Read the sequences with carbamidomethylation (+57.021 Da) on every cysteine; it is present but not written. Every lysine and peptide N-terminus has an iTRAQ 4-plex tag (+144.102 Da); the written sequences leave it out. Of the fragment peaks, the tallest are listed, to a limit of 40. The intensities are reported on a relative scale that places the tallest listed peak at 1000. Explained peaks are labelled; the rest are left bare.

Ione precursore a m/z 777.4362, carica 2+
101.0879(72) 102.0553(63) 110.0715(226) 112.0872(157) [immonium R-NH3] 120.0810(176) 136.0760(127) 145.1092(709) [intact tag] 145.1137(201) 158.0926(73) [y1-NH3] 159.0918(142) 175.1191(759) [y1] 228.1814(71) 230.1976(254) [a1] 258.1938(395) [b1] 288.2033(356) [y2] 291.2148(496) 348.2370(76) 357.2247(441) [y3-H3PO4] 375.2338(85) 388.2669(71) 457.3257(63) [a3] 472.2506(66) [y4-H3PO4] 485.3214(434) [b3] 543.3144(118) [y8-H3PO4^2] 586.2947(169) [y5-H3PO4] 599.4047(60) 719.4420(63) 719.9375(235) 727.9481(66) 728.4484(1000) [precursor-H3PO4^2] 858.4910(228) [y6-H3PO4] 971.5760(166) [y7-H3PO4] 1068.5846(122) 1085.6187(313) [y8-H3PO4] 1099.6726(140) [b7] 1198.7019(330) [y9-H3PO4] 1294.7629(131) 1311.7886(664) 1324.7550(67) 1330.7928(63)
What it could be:
1) LLNLKNDS[Phospho]LR [0.99]
Mods: phosphorylation on S8; Intensity explained: 65%; Backbone bonds with an ion: 5 of 9; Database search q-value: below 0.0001; Source protein: Translin (Tsn, Q62348); Protein positions: 183-192; Organism: Mus musculus

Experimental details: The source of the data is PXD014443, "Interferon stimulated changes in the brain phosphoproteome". Species sampled: Mus musculus. Conditions of this sample: material: primary astrocytes; extract: singly phosphorylated peptides; fraction: 2. The digest was prepared with trypsin. The spectra were recorded on Q Exactive.